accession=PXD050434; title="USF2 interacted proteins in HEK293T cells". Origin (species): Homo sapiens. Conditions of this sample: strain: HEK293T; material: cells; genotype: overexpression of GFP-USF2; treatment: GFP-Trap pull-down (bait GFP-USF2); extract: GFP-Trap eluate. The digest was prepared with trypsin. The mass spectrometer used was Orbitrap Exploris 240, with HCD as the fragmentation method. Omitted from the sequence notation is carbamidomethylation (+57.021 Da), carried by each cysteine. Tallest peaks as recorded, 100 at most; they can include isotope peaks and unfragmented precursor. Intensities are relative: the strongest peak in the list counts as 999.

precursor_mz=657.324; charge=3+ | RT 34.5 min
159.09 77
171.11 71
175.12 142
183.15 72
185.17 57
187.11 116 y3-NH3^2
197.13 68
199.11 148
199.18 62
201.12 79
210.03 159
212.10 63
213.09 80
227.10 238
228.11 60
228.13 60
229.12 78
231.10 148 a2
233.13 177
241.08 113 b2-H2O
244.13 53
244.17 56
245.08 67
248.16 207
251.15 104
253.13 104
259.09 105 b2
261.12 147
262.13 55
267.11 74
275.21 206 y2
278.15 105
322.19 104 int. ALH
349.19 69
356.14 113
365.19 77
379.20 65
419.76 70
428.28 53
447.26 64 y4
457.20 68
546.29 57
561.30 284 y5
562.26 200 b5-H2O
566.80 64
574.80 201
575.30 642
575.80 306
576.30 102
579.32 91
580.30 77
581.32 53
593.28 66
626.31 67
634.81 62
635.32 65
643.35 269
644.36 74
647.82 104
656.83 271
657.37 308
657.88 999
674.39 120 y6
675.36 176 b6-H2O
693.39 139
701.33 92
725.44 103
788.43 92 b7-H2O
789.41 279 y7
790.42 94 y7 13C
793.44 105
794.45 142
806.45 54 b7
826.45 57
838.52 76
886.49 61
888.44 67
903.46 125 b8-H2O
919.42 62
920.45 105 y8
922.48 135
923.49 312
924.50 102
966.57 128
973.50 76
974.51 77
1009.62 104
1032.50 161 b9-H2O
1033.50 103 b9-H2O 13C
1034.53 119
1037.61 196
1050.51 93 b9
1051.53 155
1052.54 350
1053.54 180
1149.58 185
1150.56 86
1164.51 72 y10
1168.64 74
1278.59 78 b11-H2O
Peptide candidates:
#1 EEALHLIDEMDLNGDKK | confident
Modifications: none
Backbone bonds with an ion: 8 of 16
Peptide ends: one end was not made by the enzyme